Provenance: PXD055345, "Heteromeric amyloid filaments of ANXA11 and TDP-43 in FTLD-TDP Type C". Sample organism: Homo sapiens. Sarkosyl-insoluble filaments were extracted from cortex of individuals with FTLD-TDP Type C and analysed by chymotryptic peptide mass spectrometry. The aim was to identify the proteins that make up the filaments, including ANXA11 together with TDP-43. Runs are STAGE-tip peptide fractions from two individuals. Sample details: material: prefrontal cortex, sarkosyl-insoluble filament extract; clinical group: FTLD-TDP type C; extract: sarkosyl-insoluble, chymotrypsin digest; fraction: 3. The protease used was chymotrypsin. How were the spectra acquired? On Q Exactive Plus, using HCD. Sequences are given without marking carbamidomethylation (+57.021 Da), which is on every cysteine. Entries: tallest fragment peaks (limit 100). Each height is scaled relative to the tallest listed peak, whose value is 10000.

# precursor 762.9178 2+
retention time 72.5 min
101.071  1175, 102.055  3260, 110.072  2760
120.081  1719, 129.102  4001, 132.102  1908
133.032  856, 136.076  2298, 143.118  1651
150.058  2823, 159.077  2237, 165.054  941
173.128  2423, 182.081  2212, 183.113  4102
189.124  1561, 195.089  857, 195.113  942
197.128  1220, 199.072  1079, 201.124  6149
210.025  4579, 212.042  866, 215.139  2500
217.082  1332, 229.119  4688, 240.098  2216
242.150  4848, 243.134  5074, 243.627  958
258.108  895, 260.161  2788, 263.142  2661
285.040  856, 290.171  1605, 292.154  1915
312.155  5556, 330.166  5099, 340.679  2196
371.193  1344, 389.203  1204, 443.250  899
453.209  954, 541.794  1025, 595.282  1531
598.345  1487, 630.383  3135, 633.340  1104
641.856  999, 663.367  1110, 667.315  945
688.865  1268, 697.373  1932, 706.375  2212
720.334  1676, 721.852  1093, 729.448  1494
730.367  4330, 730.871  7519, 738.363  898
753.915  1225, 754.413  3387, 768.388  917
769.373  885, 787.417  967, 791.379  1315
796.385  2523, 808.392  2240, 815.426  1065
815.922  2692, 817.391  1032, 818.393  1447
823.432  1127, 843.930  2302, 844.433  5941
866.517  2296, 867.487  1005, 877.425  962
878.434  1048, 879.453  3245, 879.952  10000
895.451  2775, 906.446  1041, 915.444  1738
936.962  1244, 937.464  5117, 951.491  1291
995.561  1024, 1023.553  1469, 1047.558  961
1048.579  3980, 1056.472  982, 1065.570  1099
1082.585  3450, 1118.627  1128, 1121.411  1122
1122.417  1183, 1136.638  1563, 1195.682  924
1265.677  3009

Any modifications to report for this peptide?
No, none.

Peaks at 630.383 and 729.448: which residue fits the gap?
Measured gap 99.065 versus residue mass 99.068: a match to valine (V).

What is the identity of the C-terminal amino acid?
Residue: leucine or isoleucine (L/I).

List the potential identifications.
LSELSEHVKLEQL
Confidence in the match: 99%

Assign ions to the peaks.
101.071 Imm-Q, 102.055 Imm-E, 110.072 Imm-H, 132.102 y1, 173.128 a2, 183.113 b2-H2O, 201.124 b2, 242.150 y2-H2O, 243.134 y2-NH3, 260.161 y2, 312.155 b3-H2O, 330.166 b3, 371.193 y3-H2O, 389.203 y3, 443.250 b4, 453.209 int(SEHV), 541.794 y9^2, 598.345 y10^2, 630.383 y5, 633.340 b11^2, 688.865 b12-NH3^2, 697.373 b12^2, 706.375 y12^2, 729.448 y6, 753.915 prec-H2O^2, 754.413 prec-NH3^2, 768.388 a7, 796.385 b7, 866.517 y7, 895.451 b8, 995.561 y8, 1023.553 b9, 1082.585 y9, 1118.627 b10-H2O, 1136.638 b10, 1265.677 b11